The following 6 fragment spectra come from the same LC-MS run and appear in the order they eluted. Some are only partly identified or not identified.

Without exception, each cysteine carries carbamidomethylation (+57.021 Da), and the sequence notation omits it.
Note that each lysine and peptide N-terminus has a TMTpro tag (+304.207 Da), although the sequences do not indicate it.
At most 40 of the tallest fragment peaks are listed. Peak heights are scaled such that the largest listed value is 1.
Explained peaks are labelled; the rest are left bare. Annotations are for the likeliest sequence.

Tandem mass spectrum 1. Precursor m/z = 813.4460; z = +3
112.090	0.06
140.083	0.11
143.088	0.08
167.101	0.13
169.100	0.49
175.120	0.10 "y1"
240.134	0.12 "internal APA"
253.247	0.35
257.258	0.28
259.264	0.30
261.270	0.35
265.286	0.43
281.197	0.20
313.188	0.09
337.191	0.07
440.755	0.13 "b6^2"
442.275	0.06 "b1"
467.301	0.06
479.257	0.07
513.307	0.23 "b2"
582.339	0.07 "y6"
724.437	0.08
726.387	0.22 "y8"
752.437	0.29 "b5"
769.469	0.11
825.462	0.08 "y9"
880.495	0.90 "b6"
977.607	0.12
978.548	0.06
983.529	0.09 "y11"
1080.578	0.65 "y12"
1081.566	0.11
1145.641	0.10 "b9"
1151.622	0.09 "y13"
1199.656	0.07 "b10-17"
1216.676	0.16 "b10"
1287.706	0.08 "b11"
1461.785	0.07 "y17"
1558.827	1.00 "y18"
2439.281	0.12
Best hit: HAPAAQPPAAAAPSAVGSPAAAPR
Estimated probability: 0.99
Intensity explained: 55% | Measured neutral mass: 2437.316 Da | Stretches of unproven order: P3-A5, P8-A9, S14-A15, G17-S18, P19-P23

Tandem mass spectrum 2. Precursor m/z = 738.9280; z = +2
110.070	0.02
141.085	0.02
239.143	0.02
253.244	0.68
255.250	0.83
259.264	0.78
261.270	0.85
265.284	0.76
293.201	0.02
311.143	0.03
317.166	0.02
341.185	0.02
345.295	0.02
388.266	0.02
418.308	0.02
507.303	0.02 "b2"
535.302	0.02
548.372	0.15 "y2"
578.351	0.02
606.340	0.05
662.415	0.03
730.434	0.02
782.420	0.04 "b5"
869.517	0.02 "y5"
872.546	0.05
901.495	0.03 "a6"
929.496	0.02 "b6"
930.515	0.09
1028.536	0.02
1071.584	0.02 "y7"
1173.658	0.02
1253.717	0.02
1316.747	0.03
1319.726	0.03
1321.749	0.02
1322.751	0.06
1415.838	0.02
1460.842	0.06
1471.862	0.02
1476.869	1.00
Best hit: TTTSSFPK
Estimated probability: 0.90
Intensity explained: 5% | Measured neutral mass: 1475.841 Da | Stretches of unproven order: P7-K8

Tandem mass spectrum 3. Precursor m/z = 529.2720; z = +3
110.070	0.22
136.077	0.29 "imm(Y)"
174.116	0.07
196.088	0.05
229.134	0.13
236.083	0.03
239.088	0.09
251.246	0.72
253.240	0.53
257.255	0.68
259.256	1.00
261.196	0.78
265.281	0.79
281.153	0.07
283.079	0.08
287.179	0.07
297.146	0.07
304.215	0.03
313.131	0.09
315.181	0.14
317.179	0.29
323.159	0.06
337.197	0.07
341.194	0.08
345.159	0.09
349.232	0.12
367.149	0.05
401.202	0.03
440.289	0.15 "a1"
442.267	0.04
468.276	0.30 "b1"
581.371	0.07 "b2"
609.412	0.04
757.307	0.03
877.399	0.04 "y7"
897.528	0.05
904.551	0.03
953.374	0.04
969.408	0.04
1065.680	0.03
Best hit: YLQSNSNNWR
Estimated probability: 0.90
Intensity explained: 11% | Measured neutral mass: 1584.794 Da | Stretches of unproven order: S4-R10

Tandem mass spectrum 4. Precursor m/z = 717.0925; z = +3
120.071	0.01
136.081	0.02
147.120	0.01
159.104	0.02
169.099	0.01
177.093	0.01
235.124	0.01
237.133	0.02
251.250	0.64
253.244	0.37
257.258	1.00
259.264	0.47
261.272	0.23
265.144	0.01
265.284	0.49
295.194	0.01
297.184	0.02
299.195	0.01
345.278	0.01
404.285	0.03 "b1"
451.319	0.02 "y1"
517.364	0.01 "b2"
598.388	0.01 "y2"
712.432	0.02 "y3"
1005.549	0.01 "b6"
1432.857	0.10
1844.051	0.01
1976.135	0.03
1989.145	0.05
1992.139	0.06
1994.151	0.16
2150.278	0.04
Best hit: VITEEEKNFK
Estimated probability: 0.90
Intensity explained: 2% | Measured neutral mass: 2148.256 Da | Stretches of unproven order: T3-E6

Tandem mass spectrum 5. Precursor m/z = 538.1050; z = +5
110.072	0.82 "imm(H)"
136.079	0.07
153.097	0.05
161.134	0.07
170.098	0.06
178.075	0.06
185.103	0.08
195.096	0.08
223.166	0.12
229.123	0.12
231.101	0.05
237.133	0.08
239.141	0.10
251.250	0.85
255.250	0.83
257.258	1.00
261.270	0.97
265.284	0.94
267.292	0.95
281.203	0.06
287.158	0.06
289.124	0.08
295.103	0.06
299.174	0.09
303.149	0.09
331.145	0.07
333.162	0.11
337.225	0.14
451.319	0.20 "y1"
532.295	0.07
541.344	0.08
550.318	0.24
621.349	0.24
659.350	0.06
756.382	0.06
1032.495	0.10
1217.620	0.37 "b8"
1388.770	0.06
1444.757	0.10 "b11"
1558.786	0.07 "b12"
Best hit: IMRPDDANVAGNVHGGTILK
Estimated probability: 0.60
Runners-up: something unlisted [0.40]
Measured neutral mass: 2685.489 Da

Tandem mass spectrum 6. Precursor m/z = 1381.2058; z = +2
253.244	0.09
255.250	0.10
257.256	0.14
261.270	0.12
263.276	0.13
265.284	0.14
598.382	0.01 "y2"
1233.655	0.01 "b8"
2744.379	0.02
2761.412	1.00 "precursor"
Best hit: GQCDLELINVCNENSLFK
Estimated probability: 0.60
Runners-up: something unlisted [0.40]
Measured neutral mass: 2760.397 Da

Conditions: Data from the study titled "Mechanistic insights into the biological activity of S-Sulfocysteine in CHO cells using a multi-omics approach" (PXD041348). Taxonomy: Cricetulus griseus. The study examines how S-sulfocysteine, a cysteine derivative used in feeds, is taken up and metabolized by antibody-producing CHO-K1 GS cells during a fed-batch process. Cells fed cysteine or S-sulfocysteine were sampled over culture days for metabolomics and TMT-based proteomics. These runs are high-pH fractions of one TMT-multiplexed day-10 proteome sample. Recorded for this sample: run type: fraction series; strain: CHO-K1 GS; material: cells; extract: tryptic peptides, high pH reversed-phase fraction; fraction: fraction 3. The digestion used trypsin. MS instrument: timsTOF Pro.